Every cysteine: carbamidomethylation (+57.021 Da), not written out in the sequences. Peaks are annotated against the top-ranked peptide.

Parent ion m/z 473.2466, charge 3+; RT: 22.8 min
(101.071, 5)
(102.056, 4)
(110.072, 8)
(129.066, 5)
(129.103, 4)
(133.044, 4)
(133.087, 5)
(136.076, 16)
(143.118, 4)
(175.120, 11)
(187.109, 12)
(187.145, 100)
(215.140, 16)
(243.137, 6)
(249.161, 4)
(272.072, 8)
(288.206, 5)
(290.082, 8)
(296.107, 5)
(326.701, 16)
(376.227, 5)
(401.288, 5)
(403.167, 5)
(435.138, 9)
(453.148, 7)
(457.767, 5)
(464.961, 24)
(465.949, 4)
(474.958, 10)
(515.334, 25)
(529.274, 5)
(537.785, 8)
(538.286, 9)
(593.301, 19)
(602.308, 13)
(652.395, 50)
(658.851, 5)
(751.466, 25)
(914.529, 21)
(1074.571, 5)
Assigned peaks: y1 = 175.120 | y2 = 288.206 | y3 = 401.288 | y4 = 515.334 | y5 = 652.395 | y5^2 = 326.701 | y6 = 751.466 | y7 = 914.529 | y7^2 = 457.767 | y8 = 1074.571 | y8^2 = 537.785 | y9^2 = 602.308 | y10^2 = 658.851 | b2 = 215.140 | y8-NH3^2 = 529.274 | y9-H2O^2 = 593.301 | a2 = 187.145 | int LE = 243.137 | int EC-H2O = 272.072 | int EC = 290.082 | int LEC = 403.167 | int ECY-H2O = 435.138 | int ECY = 453.148 | immonium E = 102.056 | immonium H = 110.072 | immonium C(cam) = 133.044 | immonium Y = 136.076 | y8^2+i = 538.286
Best hit: TLECYVHNLLR
P(correct): 0.50
Competing matches: TIECYVHNLLR [0.50]
Leucine and isoleucine cannot be told apart here.

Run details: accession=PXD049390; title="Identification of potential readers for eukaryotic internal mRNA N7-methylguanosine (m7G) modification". This sample is of Homo sapiens origin. Proteolytic enzyme: trypsin. The data come from Orbitrap Fusion Lumos.